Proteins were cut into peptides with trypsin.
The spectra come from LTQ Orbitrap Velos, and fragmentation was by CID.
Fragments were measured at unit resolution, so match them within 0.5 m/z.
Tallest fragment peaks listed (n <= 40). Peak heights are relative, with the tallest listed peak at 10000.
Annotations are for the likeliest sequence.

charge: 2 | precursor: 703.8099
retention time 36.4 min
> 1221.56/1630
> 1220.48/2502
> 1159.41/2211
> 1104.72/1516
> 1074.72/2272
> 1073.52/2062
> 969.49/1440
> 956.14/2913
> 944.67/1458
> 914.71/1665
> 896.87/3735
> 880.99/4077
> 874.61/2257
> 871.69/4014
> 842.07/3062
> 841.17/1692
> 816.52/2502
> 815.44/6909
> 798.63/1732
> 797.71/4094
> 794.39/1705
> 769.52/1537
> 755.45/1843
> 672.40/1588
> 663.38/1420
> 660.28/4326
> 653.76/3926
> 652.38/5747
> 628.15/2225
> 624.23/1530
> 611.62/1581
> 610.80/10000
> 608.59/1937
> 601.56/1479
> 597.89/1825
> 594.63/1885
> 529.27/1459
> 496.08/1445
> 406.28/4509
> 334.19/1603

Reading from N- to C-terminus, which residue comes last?
Lysine [K].

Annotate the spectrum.
b3 at 334.19; y10++ at 610.80; y6 at 652.38; y11++ at 660.28; b6 at 755.45; b7-H2O at 794.39; y7 at 815.44; y7 isotope at 816.52; y9 at 1073.52; y10 at 1220.48; y10 isotope at 1221.56

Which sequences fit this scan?
SVM[+15.9949]EEYGYEVGK
Certainty: 99%
Other possibilities: none in contention

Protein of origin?
Testis-specific serine/threonine-protein kinase 4 (TSSK4, A0A287AY08), residues 18 to 29.

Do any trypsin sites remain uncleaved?
No missed cleavages.